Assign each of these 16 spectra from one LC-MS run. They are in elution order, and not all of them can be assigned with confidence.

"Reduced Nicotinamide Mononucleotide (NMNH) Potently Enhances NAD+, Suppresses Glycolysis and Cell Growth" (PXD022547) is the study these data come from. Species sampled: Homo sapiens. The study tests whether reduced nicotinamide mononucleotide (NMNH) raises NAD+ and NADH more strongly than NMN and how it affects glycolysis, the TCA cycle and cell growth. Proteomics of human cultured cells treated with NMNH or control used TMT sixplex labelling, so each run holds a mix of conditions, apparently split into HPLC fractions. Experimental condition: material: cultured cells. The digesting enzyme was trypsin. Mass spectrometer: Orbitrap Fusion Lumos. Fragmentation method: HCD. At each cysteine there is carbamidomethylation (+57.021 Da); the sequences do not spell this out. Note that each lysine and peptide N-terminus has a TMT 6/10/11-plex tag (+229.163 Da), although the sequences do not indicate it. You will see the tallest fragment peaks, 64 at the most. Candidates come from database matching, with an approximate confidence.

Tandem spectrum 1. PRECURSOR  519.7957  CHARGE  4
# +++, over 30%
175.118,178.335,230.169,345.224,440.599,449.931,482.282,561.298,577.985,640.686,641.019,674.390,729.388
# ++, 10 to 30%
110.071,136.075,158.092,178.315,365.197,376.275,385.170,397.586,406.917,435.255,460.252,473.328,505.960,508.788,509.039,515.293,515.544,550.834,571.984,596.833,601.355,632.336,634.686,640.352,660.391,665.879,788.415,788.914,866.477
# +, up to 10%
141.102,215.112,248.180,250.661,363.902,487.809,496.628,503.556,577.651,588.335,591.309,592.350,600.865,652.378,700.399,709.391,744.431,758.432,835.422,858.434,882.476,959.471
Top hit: RGGPYKTEPATDLGR (prob. 0.99)
Modifications: only the fixed ones | Protein's organism: Homo sapiens | Precursor neutral mass: 2075.154 Da | Residues the ladder does not order: R1-G3, P4-K6, L13-G14
Assignments: {"y1": 175.118, "y3": 345.224, "y4": 460.252, "y5": 561.298, "y6": 632.336, "y7": 729.388, "y7(2+)": 365.197, "y8": 858.434, "y9": 959.471, "b3(2+)": 250.661, "b7(3+)": 406.917, "b8(2+)": 674.390, "b8(3+)": 449.931, "b9(3+)": 482.282, "b10(2+)": 758.432, "b10(3+)": 505.960, "b12(2+)": 866.477, "b12(3+)": 577.985, "b14(3+)": 634.686, "y1-NH3": 158.092, "y2-NH3": 215.112, "b6-NH3(2+)": 550.834, "b7-H2O(2+)": 600.865, "b7-NH3(2+)": 601.355, "b8-NH3(2+)": 665.879, "precursor-H2O(4+)": 515.293, "internal-PATD": 385.170, "Imm-Y": 136.075, "whole tag": 230.169, "precursor-H2O(4+) iso1": 515.544}

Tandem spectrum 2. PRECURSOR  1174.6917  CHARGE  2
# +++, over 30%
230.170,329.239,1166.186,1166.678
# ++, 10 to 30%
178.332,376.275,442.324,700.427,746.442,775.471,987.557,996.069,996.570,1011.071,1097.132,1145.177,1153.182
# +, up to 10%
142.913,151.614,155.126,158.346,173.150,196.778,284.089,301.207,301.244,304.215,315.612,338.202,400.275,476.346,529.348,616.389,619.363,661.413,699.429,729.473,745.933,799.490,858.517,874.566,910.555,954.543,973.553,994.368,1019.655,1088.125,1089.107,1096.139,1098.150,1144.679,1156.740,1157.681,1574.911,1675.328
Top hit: VISSIEQKTERNEK (prob. 0.99)
Modifications: only the fixed ones | Protein's organism: Homo sapiens | Precursor neutral mass: 2347.369 Da | Residues the ladder does not order: Q7-E10, N12-E13
Assignments: {"y1": 376.275, "y3": 619.363, "y4": 775.471, "y8(2+)": 745.933, "b1": 329.239, "b2": 442.324, "b4": 616.389, "b5": 729.473, "b6": 858.517, "a1": 301.244, "precursor-NH3(2+)": 1166.186, "whole tag": 230.170, "precursor-NH3(2+) iso1": 1166.678}

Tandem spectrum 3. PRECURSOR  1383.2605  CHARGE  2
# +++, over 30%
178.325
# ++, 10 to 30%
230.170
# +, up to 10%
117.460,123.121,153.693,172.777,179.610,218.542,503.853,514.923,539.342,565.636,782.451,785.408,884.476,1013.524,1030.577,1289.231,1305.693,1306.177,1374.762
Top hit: AQQNNVEHKVETFSGVYK (prob. 0.90)
Modifications: only the fixed ones | Protein's organism: Homo sapiens | Precursor neutral mass: 2764.506 Da | Residues the ladder does not order: A1-N5, H8-E11, T12-F13, S14-V16, Y17-K18
Assignments: {"y2": 539.342, "y5": 782.451, "y7": 1030.577, "b5": 785.408, "b6": 884.476, "b7": 1013.524, "precursor-NH3(2+)": 1374.762, "whole tag": 230.170}

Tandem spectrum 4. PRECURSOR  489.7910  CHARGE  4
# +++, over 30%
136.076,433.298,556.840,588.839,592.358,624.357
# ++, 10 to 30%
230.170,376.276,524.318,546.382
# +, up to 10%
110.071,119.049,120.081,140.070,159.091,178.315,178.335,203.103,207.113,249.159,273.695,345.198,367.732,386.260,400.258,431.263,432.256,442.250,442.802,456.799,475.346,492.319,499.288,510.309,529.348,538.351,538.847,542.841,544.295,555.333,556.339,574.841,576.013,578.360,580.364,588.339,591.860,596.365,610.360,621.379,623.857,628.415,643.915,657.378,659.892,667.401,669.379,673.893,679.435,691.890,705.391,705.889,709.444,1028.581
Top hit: M(+15.99)KEIAEAYLGK (prob. 0.99)
Modifications: oxidation on M1 | Protein's organism: Homo sapiens | Precursor neutral mass: 1955.135 Da | Residues the ladder does not order: M1-K2, I4-A5
Assignments: {"y1": 376.276, "y2": 433.298, "y3": 546.382, "y3(2+)": 273.695, "y4": 709.444, "b2(2+)": 367.732, "b3(2+)": 432.256, "b5(2+)": 524.318, "b6(2+)": 588.839, "b7(2+)": 624.357, "b8(2+)": 705.889, "Imm-Y": 136.076, "whole tag": 230.170}

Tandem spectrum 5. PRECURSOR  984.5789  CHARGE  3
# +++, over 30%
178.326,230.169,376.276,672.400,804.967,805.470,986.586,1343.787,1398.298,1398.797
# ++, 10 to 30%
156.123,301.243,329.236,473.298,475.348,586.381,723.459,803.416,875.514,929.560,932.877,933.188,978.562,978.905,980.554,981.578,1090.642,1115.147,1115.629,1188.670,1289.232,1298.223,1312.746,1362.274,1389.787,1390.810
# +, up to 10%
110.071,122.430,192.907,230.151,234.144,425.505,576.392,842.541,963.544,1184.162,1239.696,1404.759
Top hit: VSGLGEKVDVGKDQEFTVK (prob. 0.99)
Modifications: only the fixed ones | Protein's organism: Homo sapiens | Precursor neutral mass: 2950.715 Da | Residues the ladder does not order: S2-G3, G5-E6, K7-D9, V10-D13, Q14-E15
Assignments: {"y1": 376.276, "y2": 475.348, "y3": 576.392, "y4": 723.459, "y6": 980.554, "y10(2+)": 804.967, "y13(2+)": 1090.642, "b1": 329.236, "b3": 473.298, "b4": 586.381, "b9": 1343.787, "b9(2+)": 672.400, "b13(2+)": 986.586, "b15(2+)": 1115.147, "b16(2+)": 1188.670, "y6-NH3": 963.544, "a1": 301.243, "precursor-H2O(3+)": 978.562, "precursor-NH3(3+)": 978.905, "whole tag": 230.169, "y10(2+) iso1": 805.470}

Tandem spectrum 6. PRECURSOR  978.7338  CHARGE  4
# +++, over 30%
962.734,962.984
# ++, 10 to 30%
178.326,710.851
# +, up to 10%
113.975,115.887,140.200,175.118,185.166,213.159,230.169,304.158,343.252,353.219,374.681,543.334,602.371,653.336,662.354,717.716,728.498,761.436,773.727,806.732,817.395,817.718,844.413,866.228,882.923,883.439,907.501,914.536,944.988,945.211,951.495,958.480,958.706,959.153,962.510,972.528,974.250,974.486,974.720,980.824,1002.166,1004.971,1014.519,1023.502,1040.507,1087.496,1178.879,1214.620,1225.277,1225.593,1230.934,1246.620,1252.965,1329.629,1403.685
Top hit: LAEQAERYDDMAAAM(+15.99)KNVTELNEPLSNEER (prob. 0.80) or LAEQAERYDDM(+15.99)AAAMKNVTELNEPLSNEER (prob. 0.10)
These differ only in where the modification sits.
Protein's organism: Homo sapiens | Precursor neutral mass: 3910.906 Da
Assignments, assuming the first: {"y1": 175.118, "y2": 304.158, "y7": 844.413, "y9": 1087.496, "y11": 1329.629, "y20(2+)": 1246.620, "b1": 343.252, "b3": 543.334, "b9(2+)": 653.336, "b10(2+)": 710.851, "b14(2+)": 882.923, "b23(3+)": 1023.502, "y20-CH4SO(2+)": 1214.620, "precursor-CH4SO(4+)": 962.734, "precursor-NH3(4+)": 974.486, "whole tag": 230.169, "precursor-CH4SO(4+) iso1": 962.984}

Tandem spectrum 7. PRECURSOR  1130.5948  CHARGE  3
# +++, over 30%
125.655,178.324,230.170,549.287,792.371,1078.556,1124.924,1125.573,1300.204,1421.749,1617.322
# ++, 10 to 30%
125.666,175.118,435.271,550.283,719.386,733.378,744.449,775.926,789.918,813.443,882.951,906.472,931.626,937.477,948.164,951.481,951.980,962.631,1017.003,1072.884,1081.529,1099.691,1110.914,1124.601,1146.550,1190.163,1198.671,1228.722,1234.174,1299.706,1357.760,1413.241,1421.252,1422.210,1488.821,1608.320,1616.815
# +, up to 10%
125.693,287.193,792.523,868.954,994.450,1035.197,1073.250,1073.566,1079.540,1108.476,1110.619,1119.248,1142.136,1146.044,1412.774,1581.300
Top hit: GFDQDMANKIGEHMEEHGIKFIR (prob. 0.99)
Modifications: only the fixed ones | Protein's organism: Homo sapiens | Precursor neutral mass: 3388.763 Da | Residues the ladder does not order: F2-D3, Q4-D5, N8-K9, G11-E12, G18-I19, F21-I22
Assignments: {"y1": 175.118, "y3": 435.271, "y4": 792.523, "y6": 962.631, "y7": 1099.691, "y8": 1228.722, "y9": 1357.760, "y10": 1488.821, "y11(2+)": 813.443, "y13(2+)": 906.472, "y16(2+)": 1198.671, "y17(2+)": 1234.174, "y18(2+)": 1299.706, "y20(2+)": 1421.252, "y22(3+)": 1035.197, "b1": 287.193, "b3": 549.287, "b5": 792.371, "b7": 994.450, "b9(2+)": 733.378, "b10(2+)": 789.918, "b12(2+)": 882.951, "b13(2+)": 951.481, "b14(2+)": 1017.003, "b15(2+)": 1081.529, "b16(2+)": 1146.044, "b22(2+)": 1608.320, "y12-H2O(2+)": 868.954, "y16-NH3(2+)": 1190.163, "precursor-H2O(3+)": 1124.601, "precursor-NH3(3+)": 1124.924, "whole tag": 230.170, "b13(2+) iso1": 951.980, "b16(2+) iso1": 1146.550, "y18(2+) iso1": 1300.204, "y20(2+) iso1": 1421.749}

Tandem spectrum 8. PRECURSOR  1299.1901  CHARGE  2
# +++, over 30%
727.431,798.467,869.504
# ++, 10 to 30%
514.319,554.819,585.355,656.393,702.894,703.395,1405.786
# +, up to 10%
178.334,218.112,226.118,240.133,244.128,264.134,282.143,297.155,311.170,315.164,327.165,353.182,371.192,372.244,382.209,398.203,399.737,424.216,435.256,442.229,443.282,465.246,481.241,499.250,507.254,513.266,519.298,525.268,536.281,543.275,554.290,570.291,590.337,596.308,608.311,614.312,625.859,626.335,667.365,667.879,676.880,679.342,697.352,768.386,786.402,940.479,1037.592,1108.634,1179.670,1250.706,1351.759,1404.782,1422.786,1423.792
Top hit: AAAAAAAAAPAAAATAPTTAATTAATAAQ (prob. 0.99)
Modifications: only the fixed ones | Protein's organism: Homo sapiens | Precursor neutral mass: 2596.366 Da | Residues the ladder does not order: A1-A2, P10-A11, P17-A27, A28-Q29
Assignments: {"y2": 218.112, "b2": 372.244, "b3": 443.282, "b4": 514.319, "b5": 585.355, "b6": 656.393, "b7": 727.431, "b8": 798.467, "b9": 869.504, "b11": 1037.592, "b12": 1108.634, "b13": 1179.670, "b14": 1250.706, "b15": 1351.759, "b16": 1422.786, "b16-H2O": 1404.782, "internal-AAT-H2O": 226.118, "internal-AAP": 240.133, "internal-AAT": 244.128, "internal-AAAP": 311.170, "internal-AAAT": 315.164, "internal-TAPT": 371.192, "internal-PAAAA": 382.209, "internal-PTTAA": 442.229, "internal-PTTAAT": 543.275, "b16-H2O iso1": 1405.786, "b16 iso1": 1423.792}

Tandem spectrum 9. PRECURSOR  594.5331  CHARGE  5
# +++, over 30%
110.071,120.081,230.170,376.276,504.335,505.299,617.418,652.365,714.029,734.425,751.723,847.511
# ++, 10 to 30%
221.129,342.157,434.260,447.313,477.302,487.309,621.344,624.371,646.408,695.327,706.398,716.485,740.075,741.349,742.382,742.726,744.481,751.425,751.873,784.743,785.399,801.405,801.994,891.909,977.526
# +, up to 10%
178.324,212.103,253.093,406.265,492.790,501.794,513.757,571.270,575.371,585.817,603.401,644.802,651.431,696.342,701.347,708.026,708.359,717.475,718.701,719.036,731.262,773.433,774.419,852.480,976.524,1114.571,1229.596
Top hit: GFAFVTFDDHDSVDKIVIQK (prob. 0.99)
Modifications: only the fixed ones | Precursor neutral mass: 2967.629 Da | Residues the ladder does not order: G1-F2, F7-D8, S12-V13
Assignments: {"y1": 376.276, "y2": 504.335, "y3": 617.418, "y4": 716.485, "y7(2+)": 651.431, "y9(2+)": 744.481, "y10(2+)": 801.994, "y14(3+)": 706.398, "y15(3+)": 740.075, "b2": 434.260, "b3": 505.299, "b4": 652.365, "b6": 852.480, "b8": 1114.571, "b9": 1229.596, "b11(2+)": 741.349, "b14(2+)": 891.909, "b15(3+)": 714.029, "b16(3+)": 751.723, "b17(3+)": 784.743, "y2-NH3": 487.309, "a2": 406.265, "a3": 477.302, "a4": 624.371, "internal-DH": 253.093, "Imm-H": 110.071, "Imm-F": 120.081, "whole tag": 230.170}

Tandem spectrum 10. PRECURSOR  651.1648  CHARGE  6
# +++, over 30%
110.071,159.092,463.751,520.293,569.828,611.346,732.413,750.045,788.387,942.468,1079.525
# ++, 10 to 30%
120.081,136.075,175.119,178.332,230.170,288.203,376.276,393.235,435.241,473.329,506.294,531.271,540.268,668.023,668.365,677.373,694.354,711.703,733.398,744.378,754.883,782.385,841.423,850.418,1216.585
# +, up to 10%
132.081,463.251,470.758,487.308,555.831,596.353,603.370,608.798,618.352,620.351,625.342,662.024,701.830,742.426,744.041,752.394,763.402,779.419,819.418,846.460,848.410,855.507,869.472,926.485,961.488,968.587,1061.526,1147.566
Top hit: YPIEHGIVTNWDDMEKIWHHTFYNELR (prob. 0.99)
Modifications: only the fixed ones | Precursor neutral mass: 3900.945 Da | Residues the ladder does not order: P2-I3, E15-W18, Y23-E25
Assignments: {"y1": 175.119, "y2": 288.203, "y5": 694.354, "y6": 841.423, "y7": 942.468, "y8": 1079.525, "y8(2+)": 540.268, "y9": 1216.585, "y9(2+)": 608.798, "y13(3+)": 668.023, "y14(3+)": 711.703, "y15(3+)": 750.045, "y16(3+)": 788.387, "y17(3+)": 850.418, "b1": 393.235, "b3": 603.370, "b4": 732.413, "b5": 869.472, "b5(2+)": 435.241, "b6(2+)": 463.751, "b7(2+)": 520.293, "b8(2+)": 569.828, "b9(2+)": 620.351, "b10(2+)": 677.373, "y8-H2O": 1061.526, "b9-H2O(2+)": 611.346, "b10-H2O(2+)": 668.365, "b12-NH3(2+)": 819.418, "internal-EK": 487.308, "internal-MEK": 618.352, "Imm-H": 110.071, "Imm-F": 120.081, "Imm-Y": 136.075, "Imm-W": 159.092, "whole tag": 230.170}

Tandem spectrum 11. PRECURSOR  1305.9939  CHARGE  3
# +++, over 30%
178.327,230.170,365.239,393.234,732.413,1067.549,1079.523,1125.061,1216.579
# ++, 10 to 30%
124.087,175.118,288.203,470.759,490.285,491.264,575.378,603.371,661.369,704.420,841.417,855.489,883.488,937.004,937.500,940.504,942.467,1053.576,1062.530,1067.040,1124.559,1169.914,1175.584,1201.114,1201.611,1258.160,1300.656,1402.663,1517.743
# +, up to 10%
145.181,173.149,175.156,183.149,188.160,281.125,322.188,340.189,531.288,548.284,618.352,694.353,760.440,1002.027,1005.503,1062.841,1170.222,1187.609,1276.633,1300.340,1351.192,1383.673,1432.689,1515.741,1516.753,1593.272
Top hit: YPIEHGIITNWDDMEKIWHHTFYNELR (prob. 0.99)
Modifications: only the fixed ones | Precursor neutral mass: 3914.960 Da | Residues the ladder does not order: H5-D12, M14-E15, N24-E25
Assignments: {"y1": 175.118, "y2": 288.203, "y4": 531.288, "y5": 694.353, "y6": 841.417, "y7": 942.467, "y8": 1079.523, "y9": 1216.579, "y10": 1402.663, "y11": 1515.741, "y12(2+)": 937.004, "y14(2+)": 1067.040, "y15(2+)": 1124.559, "b1": 393.234, "b2": 490.285, "b3": 603.371, "b4": 732.413, "b16(2+)": 1201.114, "b9-H2O(2+)": 618.352, "a1": 365.239, "a3": 575.378, "a4": 704.420, "whole tag": 230.170, "y12(2+) iso1": 937.500, "y14(2+) iso1": 1067.549, "y15(2+) iso1": 1125.061, "b16(2+) iso1": 1201.611, "y11 iso1": 1516.753}

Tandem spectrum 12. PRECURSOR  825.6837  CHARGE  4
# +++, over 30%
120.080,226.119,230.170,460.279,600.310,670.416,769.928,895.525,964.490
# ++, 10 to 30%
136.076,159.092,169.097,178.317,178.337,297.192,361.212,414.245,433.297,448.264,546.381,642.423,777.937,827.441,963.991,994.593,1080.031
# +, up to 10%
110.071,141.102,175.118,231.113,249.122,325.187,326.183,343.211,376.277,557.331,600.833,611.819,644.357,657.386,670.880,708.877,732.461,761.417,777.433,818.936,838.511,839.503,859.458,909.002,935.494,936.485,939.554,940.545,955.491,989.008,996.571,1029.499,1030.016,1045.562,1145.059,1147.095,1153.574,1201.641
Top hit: MVPIPAGVFTMGTDDPQIKQDGEAPAR (prob. 0.99)
Modifications: only the fixed ones | Protein's organism: Homo sapiens | Precursor neutral mass: 3298.706 Da | Residues the ladder does not order: P5-A6, T13-D14, P16-I18, K19-D21, G22-E23, P25-A26
Assignments: {"y1": 175.118, "y3": 343.211, "y4": 414.245, "y6": 600.310, "y9(2+)": 600.833, "y12(2+)": 769.928, "y13(2+)": 827.441, "y15(2+)": 935.494, "y16(2+)": 963.991, "y17(2+)": 1029.499, "y18(2+)": 1080.031, "y19(2+)": 1153.574, "b1": 361.212, "b2": 460.279, "b3": 557.331, "b4": 670.416, "b6": 838.511, "b7": 895.525, "b8": 994.593, "y3-NH3": 326.183, "y12-NH3(2+)": 761.417, "y13-NH3(2+)": 818.936, "y16-NH3(2+)": 955.491, "y19-NH3(2+)": 1145.059, "a4": 642.423, "internal-PA-CO": 141.102, "internal-PA": 169.097, "internal-PQ": 226.119, "internal-FT-H2O": 231.113, "internal-FT": 249.122, "internal-PAGV": 325.187, "Imm-F": 120.080, "whole tag": 230.170, "y16(2+) iso1": 964.490}

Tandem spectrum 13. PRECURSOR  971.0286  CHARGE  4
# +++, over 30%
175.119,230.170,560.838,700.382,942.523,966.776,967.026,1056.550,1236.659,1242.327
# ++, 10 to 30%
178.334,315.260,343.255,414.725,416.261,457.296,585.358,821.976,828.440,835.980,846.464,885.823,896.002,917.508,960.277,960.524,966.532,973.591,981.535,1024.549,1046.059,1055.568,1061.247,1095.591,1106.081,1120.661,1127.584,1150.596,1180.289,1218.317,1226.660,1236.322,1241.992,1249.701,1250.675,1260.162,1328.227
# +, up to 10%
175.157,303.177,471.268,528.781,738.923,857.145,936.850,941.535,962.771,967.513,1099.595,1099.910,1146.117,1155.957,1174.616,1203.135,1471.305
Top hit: LNQDQLDAVSKYQEVTNNLEFAKELQR (prob. 0.99)
Modifications: only the fixed ones | Protein's organism: Homo sapiens | Precursor neutral mass: 3880.085 Da | Residues the ladder does not order: S10-K11, A22-E24
Assignments: {"y1": 175.119, "y2": 303.177, "y3": 416.261, "y6": 973.591, "y7": 1120.661, "y7(2+)": 560.838, "y8": 1249.701, "y10(2+)": 738.923, "y12(2+)": 846.464, "y13(2+)": 896.002, "y14(2+)": 960.524, "y15(2+)": 1024.549, "y16(2+)": 1106.081, "y18(2+)": 1328.227, "y18(3+)": 885.823, "y20(3+)": 942.523, "y23(3+)": 1061.247, "y24(3+)": 1099.595, "y26(3+)": 1180.289, "b1": 343.255, "b2": 457.296, "b3": 585.358, "b4": 700.382, "b5": 828.440, "b6": 941.535, "b7": 1056.550, "b8": 1127.584, "b9": 1226.660, "b11(2+)": 835.980, "b12(2+)": 917.508, "b13(2+)": 981.535, "b14(2+)": 1046.059, "b15(2+)": 1095.591, "b16(2+)": 1146.117, "b17(2+)": 1203.135, "b18(2+)": 1260.162, "b24(3+)": 1155.957, "b26(3+)": 1236.322, "a1": 315.260, "precursor-H2O(4+)": 966.532, "precursor-NH3(4+)": 966.776, "whole tag": 230.170, "precursor-NH3(4+) iso1": 967.026, "b26(3+) iso1": 1236.659}

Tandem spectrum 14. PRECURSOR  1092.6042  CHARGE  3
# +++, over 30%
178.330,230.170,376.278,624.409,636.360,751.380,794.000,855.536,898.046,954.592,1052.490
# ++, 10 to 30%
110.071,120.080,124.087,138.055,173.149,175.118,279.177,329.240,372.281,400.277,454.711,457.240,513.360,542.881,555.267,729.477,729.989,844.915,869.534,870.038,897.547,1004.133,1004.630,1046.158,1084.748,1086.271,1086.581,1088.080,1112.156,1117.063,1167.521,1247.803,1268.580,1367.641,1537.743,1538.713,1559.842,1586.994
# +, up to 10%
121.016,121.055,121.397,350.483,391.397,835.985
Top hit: GILTLKYPIEH(+15.99)GIVTNWDDMEK (prob. 0.60) or GILTLKYPIEHGIVTNW(+15.99)DDMEK (prob. 0.25)
These differ only in where the modification sits.
Precursor neutral mass: 3274.791 Da
Assignments, assuming the first: {"y1": 376.278, "y3": 636.360, "y4": 751.380, "y6": 1052.490, "b2": 400.277, "b3": 513.360, "b6": 1084.748, "b6(2+)": 542.881, "b7": 1247.803, "b7(2+)": 624.409, "b9(2+)": 729.477, "b10": 1586.994, "b10(2+)": 794.000, "a2": 372.281, "Imm-H": 110.071, "whole tag": 230.170}

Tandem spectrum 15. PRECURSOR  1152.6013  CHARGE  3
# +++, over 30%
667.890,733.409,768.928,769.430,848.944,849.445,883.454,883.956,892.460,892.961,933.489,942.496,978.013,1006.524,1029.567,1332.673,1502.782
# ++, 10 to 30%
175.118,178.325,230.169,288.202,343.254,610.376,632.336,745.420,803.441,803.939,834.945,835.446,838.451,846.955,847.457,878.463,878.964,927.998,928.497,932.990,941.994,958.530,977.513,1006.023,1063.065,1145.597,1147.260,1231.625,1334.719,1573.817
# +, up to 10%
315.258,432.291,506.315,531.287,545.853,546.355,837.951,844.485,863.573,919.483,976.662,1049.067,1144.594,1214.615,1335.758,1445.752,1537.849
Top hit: IYKLNEDMACSVAGITSDANVLTNELR (prob. 0.99)
Modifications: only the fixed ones | Protein's organism: Homo sapiens | Precursor neutral mass: 3454.782 Da | Residues the ladder does not order: N24-E25
Assignments: {"y1": 175.118, "y2": 288.202, "y4": 531.287, "y5": 632.336, "y6": 745.420, "y7": 844.485, "y8": 958.530, "y9": 1029.567, "y10": 1144.594, "y11": 1231.625, "y12": 1332.673, "y13": 1445.752, "y14": 1502.782, "y15": 1573.817, "b1": 343.254, "b2": 506.315, "b3": 863.573, "b3(2+)": 432.291, "b4": 976.662, "b5(2+)": 545.853, "b6(2+)": 610.376, "b7(2+)": 667.890, "b8(2+)": 733.409, "b9(2+)": 768.928, "b10(2+)": 848.944, "b11(2+)": 892.460, "b12(2+)": 941.994, "b13(2+)": 977.513, "b14(2+)": 1006.023, "b11-H2O(2+)": 883.454, "b12-H2O(2+)": 932.990, "b12-NH3(2+)": 933.489, "a1": 315.258, "whole tag": 230.169, "b5(2+) iso1": 546.355, "b9(2+) iso1": 769.430, "b10(2+) iso1": 849.445, "b11-H2O(2+) iso1": 883.956, "b11(2+) iso1": 892.961, "b12(2+) iso1": 942.496, "b13(2+) iso1": 978.013, "b14(2+) iso1": 1006.524, "y10 iso1": 1145.597}

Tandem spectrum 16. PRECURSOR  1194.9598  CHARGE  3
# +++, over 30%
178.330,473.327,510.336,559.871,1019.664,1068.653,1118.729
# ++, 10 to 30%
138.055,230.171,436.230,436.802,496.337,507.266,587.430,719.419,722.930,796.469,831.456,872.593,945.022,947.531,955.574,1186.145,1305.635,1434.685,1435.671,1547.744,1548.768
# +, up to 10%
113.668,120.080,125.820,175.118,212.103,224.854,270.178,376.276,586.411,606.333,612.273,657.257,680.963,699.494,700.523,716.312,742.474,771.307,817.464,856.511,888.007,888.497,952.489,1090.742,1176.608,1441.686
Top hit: KITAFVPNDGCLNFIEENDEVLVAGFGR (prob. 0.99)
Modifications: only the fixed ones | Protein's organism: Homo sapiens | Precursor neutral mass: 3581.858 Da | Residues the ladder does not order: I2-A4, P7-D9, G10-C11, F14-I15, N18-D19, E20-V21, G25-G27
Assignments: {"y1": 175.118, "y4": 436.230, "y5": 507.266, "y6": 606.333, "y7": 719.419, "y9": 947.531, "y11": 1176.608, "y12": 1305.635, "y13": 1434.685, "b1": 587.430, "b4": 872.593, "b4(2+)": 436.802, "b5": 1019.664, "b5(2+)": 510.336, "b6": 1118.729, "b6(2+)": 559.871, "b9(2+)": 722.930, "b11(2+)": 831.456, "b12(2+)": 888.007, "b13(2+)": 945.022, "y17-H2O(2+)": 952.489, "a6": 1090.742, "internal-PN": 212.103, "Imm-F": 120.080, "whole tag": 230.171}